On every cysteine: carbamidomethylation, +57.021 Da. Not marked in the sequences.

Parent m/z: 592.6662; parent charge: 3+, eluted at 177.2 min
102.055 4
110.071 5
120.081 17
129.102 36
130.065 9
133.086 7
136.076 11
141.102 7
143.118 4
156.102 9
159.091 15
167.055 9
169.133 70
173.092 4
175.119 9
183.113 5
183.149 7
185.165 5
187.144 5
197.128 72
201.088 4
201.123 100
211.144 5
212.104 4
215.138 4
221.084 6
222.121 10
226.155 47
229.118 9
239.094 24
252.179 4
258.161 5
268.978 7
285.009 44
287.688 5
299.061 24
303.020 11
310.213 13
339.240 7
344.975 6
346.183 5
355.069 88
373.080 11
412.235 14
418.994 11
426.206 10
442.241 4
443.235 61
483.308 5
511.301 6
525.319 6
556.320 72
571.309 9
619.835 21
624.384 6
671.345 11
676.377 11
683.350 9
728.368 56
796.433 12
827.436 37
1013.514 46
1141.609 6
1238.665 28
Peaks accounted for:
y1 +R 175.119
y3 +NG 346.183
y4 +P 443.235
y4++ 222.121
y5 +L 556.320
y6 +D 671.345
y7 +G 728.368
y8 +V 827.436
y9 +W 1013.514
y10 +K 1141.609
y10++ 571.309
y11 +P 1238.665
y11++ 619.835
y12++ +L 676.377
b2 +DI 229.118
y4-NH3 426.206
a2 201.123
internal PV-CO 169.133
internal IP-CO 183.149
internal PV 197.128
internal IP 211.144
internal PN 212.104
internal PK 226.155
internal IPV 310.213
internal LPK 339.240
internal PKW 412.235
internal PKWV 511.301
internal LPKW 525.319
internal PKWVGD 683.350
imm. W 159.091
Ranking: {"DIPVLPKWVGDLPNGR": "confident, 99%"}
Molecular formula: C82H130N22O22 | Source protein: Mucin-like protein 1 (MUCL1, Q96DR8) | Organism: Homo sapiens

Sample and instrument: The biological source of the sample is Homo sapiens. The digest was prepared with trypsin. Fragmentation = HCD.